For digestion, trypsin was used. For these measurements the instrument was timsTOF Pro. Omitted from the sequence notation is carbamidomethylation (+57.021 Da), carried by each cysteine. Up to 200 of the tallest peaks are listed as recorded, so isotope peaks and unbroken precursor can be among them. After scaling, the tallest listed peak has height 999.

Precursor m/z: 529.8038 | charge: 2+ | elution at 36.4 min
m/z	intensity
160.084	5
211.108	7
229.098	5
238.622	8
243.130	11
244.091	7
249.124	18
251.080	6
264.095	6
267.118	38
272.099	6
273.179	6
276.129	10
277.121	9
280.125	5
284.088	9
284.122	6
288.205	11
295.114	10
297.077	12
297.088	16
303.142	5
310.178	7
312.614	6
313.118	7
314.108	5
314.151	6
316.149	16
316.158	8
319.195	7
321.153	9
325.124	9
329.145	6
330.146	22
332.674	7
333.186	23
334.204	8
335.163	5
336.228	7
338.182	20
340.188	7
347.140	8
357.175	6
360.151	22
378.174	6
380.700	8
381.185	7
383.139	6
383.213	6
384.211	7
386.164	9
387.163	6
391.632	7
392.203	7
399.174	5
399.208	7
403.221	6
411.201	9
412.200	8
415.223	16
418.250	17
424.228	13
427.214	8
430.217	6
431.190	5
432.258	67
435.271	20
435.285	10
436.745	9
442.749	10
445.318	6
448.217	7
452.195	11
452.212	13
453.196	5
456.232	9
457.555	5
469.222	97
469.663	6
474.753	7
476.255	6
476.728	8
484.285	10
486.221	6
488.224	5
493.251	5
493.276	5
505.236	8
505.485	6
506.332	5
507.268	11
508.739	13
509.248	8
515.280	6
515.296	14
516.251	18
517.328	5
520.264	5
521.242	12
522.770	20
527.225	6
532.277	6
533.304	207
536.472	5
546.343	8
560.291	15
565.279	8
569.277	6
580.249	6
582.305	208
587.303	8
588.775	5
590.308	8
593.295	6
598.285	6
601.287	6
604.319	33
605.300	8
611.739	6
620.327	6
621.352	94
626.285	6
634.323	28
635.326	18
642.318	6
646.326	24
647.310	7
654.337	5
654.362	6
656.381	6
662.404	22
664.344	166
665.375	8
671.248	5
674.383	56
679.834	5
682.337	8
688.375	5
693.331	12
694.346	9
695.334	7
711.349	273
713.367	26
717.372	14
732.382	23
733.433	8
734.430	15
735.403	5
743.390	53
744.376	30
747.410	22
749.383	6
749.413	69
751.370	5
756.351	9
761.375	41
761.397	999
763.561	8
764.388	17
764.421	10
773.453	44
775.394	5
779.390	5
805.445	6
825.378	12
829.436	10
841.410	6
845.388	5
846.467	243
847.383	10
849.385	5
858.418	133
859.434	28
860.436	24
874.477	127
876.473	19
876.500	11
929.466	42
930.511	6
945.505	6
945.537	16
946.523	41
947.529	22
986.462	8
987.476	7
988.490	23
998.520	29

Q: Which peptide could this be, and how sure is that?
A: LALPMTVSAR, 0.99

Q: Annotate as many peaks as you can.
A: [(333.186, "y3+"), (432.258, "y4+"), (533.304, "y5+"), (664.344, "y6+"), (332.674, "y6++"), (761.397, "y7+"), (874.477, "y8+"), (945.537, "y9+"), (316.158, "y3-NH3+"), (415.223, "y4-NH3+"), (515.296, "y5-H2O+"), (646.326, "y6-H2O+"), (647.310, "y6-NH3+"), (743.390, "y7-H2O+"), (744.376, "y7-NH3+"), (229.098, "internal PM"), (330.146, "internal PMT"), (516.251, "internal PMTVS")]
Another precursor seems to contribute: AGAFELMYR (2+, m/z 529.26): y2+ 338.182, y3+ 469.222, y4+ 582.305, y5+ 711.349, y6+ 858.418